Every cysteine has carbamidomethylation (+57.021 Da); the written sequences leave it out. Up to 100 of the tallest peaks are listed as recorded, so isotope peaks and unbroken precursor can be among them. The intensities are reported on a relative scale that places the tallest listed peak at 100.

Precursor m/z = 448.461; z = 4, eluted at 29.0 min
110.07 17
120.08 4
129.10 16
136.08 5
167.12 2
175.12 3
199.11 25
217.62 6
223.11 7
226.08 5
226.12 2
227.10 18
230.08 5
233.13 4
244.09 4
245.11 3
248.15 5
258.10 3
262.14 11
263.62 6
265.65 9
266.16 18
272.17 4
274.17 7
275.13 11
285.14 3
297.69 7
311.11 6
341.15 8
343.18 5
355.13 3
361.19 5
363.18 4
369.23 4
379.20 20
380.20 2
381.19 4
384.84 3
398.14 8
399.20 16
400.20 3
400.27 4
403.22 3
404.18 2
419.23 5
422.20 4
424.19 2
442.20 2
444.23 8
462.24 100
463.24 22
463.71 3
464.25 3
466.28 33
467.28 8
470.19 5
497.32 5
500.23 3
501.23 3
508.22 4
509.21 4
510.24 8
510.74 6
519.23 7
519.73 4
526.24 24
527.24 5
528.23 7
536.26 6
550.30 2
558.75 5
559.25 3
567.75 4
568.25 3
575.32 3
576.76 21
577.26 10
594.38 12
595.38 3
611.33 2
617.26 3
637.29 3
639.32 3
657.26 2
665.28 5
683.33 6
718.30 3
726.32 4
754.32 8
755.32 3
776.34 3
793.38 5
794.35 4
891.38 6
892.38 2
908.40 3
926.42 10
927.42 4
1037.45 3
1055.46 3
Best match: KSYM[Oxidation]IPENEFHHKD - 99%
PTMs: oxidation on M4
Bond coverage: 9 of 13
Protein's organism: Homo sapiens
Precursor neutral mass: 1789.815 Da
Residues the ladder does not order: K1-Y3, N8-E9, K13-D14
Ions assigned: 110.07 -> Imm-H; 120.08 -> Imm-F; 136.08 -> Imm-Y; 199.11 -> b2-17; 245.11 -> y2-17; 262.14 -> y2; 263.62 -> b4^2; 341.15 -> internal-PEN; 361.19 -> b3-18; 379.20 -> b3; 380.20 -> b3 isotope; 381.19 -> y3-18; 384.84 -> y9^3; 398.14 -> internal-SYM[Oxidation]; 399.20 -> y3; 400.20 -> y3 isotope; 403.22 -> internal-HHK; 422.20 -> internal-FHH; 424.19 -> internal-YM[Oxidation]I; 462.24 -> b4-64; 463.24 -> b4-64 isotope; 463.71 -> y7^2; 470.19 -> internal-PENE; 508.22 -> b4-18; 509.21 -> b4-17; 519.23 -> y4-17; 526.24 -> b4; 527.24 -> b4 isotope; 528.23 -> y8^2; 536.26 -> y4; 567.75 -> y9-18^2; 568.25 -> y9-18^2 isotope; 575.32 -> b5-64; 576.76 -> y9^2; 577.26 -> y9^2 isotope; 617.26 -> internal-PENEF; 639.32 -> b5; 683.33 -> y5; 754.32 -> internal-PENEFH; 755.32 -> internal-PENEFH isotope; 794.35 -> y6-18; 908.40 -> y7-18; 926.42 -> y7; 927.42 -> y7 isotope; 1037.45 -> y8-18; 1055.46 -> y8

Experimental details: Source organism: Homo sapiens. Peptides were fragmented with HCD.